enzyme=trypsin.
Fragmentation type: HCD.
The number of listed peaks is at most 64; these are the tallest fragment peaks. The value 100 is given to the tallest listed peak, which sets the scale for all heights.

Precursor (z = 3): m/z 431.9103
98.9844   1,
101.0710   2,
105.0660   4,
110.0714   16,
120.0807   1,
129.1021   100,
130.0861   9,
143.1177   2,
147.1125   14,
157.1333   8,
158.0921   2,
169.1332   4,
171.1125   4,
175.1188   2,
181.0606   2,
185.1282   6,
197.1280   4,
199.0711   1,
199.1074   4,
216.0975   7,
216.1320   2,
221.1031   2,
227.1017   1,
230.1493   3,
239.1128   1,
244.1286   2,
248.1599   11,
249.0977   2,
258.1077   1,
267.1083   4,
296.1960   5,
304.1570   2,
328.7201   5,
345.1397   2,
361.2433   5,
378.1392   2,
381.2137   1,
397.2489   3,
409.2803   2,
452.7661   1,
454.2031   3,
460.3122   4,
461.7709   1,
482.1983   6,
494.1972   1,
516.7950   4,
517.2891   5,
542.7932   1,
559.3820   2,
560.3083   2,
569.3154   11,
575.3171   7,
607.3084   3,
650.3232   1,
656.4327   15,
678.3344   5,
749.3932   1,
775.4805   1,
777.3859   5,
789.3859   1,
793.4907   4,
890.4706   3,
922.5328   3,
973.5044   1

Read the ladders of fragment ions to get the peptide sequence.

A neutral mass of 1292.709 Da follows from the precursor at m/z 431.9103 with charge 3+.

y ions read from the C-terminal end; the starting point is water plus a proton (19.018):
y1 147.1125: +128.0947 = K
y2 248.1599: +101.0474 = T
y3 361.2433: +113.0834 = L/I
y4 460.3122: +99.0689 = V
y5 559.3820: +99.0698 = V
y6 656.4327: +97.0507 = P
y7 793.4907: +137.0580 = H
y8 922.5328: +129.0421 = E
From the last y ion to the whole peptide (MH+): 371.18 = unidentified residues

Reading, N- to C-terminus: (371.18 Da)EHPVVLTK (unresolved stretches are given as masses). I and L are not distinguished.

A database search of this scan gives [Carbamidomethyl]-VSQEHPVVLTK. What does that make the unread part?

371.18: [Carbamidomethyl]-VSQ, 371.180 by calculation
Whole peptide: calculated 1292.709 Da, measured 1292.709.

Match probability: 85%
Peak identities: 101.0710: immonium Q, 110.0714: immonium H, 129.1021: a_1, 130.0861: y_1-NH3, 147.1125: y_1, 169.1332: internal PV-CO, 197.1280: internal PV, 216.0975: internal SQ, 216.1320: a_2, 230.1493: y_2-H2O, 239.1128: internal EH-CO, 244.1286: b_2, 248.1599: y_2, 249.0977: internal EH-H2O, 258.1077: internal QE, 267.1083: internal EH, 296.1960: internal PVV, 328.7201: y_6^2, 345.1397: internal SQE, 361.2433: y_3, 397.2489: y_7^2, 409.2803: internal PVVL, 452.7661: y_8-H2O^2, 460.3122: y_4, 461.7709: y_8^2, 482.1983: internal SQEH, 516.7950: y_9-H2O^2, 517.2891: y_9-NH3^2, 559.3820: y_5, 560.3083: y_10-H2O^2, 569.3154: y_10^2, 656.4327: y_6, 775.4805: y_7-H2O, 793.4907: y_7, 922.5328: y_8